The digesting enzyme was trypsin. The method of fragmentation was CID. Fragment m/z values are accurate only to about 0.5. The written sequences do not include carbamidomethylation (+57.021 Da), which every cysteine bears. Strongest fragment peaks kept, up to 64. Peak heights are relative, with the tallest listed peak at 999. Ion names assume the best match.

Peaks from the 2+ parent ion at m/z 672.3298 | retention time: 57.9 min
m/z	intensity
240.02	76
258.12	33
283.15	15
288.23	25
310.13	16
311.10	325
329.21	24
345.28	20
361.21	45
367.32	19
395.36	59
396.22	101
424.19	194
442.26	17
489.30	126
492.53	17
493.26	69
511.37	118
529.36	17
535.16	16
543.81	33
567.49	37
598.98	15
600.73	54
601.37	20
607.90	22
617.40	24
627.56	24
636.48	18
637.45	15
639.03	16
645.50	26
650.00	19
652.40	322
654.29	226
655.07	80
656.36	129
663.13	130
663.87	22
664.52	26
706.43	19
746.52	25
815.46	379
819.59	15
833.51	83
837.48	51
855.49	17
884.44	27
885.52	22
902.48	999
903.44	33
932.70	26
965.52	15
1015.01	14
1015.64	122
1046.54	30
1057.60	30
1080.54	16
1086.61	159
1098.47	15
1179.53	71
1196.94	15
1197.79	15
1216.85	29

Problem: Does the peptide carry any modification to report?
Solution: No, none.

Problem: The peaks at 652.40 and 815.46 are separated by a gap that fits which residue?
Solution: The distance between the peaks is 163.06, which fits the residue mass of tyrosine (Y), 163.06.

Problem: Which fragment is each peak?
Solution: 361.21 y3+, 489.30 y4+, 652.40 y5+, 815.46 y6+, 902.48 y7+, 1015.64 y8+, 1086.61 y9+, 543.81 y9++, 607.90 y10++, 258.12 b2+, 329.21 b3+, 529.36 b5+, 1098.47 b9+, 884.44 y7-H2O+, 240.02 b2-H2O+, 311.10 b3-H2O+, 424.19 b4-H2O+, 511.37 b5-H2O+, 837.48 b7-H2O+, 965.52 b8-H2O+, 1080.54 b9-H2O+, 1179.53 b10-H2O+, 663.13 precursor-H2O++, 903.44 y7+ M+1

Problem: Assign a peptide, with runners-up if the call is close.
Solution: EQALSYYQDVK (confidence 99%)

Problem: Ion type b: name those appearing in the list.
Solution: b2, b3, b5 and b9.

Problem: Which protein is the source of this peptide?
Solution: Regulatory protein RapG (rapG, O32294), residues 265 to 275.

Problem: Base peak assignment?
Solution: m/z 902.48: y7+, the last 7 residues (SYYQDVK), charge 1+.

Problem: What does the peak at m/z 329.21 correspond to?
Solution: You are looking at b3+ at m/z 329.21, which corresponds to the first 3 residues (EQA), charge 1+.